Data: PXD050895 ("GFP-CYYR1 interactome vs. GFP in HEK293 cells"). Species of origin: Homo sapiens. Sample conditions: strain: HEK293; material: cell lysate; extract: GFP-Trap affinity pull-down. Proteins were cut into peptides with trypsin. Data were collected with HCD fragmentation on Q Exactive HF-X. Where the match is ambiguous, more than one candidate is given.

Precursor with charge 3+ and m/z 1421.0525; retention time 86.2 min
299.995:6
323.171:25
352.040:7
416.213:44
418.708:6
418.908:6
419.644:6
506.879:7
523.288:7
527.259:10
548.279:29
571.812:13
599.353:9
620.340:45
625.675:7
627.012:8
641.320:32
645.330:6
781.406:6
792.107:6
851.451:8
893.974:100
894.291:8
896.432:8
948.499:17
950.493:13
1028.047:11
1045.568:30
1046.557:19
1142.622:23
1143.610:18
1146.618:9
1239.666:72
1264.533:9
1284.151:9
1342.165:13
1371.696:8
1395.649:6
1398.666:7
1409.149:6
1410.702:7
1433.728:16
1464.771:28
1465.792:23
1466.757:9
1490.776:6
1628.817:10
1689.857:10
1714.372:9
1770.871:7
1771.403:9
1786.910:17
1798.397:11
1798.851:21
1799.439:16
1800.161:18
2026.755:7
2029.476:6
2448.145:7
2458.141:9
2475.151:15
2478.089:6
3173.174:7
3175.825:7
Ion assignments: 416.213 (y(4)) | 641.320 (y(6) +PQ) | 851.451 (y(8) +PL) | 948.499 (y(9) +P) | 1045.568 (y(10) +P) | 523.288 (y(10)^2) | 1142.622 (y(11) +P) | 571.812 (y(11)^2) | 1239.666 (y(12) +P) | 620.340 (y(12)^2) | 1464.771 (y(14) +PQ) | 893.974 (y(17)^2 +PPQ) | 1395.649 (b(13)) | 2458.141 (b(23)-NH3) | 323.171 (internal PPQ) | 548.279 (internal PPQPQ) | 599.353 (internal PPPPPL) | 645.330 (internal PPQPQP)
Likeliest peptide: ETSAGFQNGLNYIAIDVREEPGLPPQPQPPPPPLPQPGDK [probable]
Formula: C192H294N50O60
Intensity explained: 52%
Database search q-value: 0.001
Protein: Insulin receptor substrate 2 (IRS2, Q9Y4H2)
Observed mass: 4260.136 Da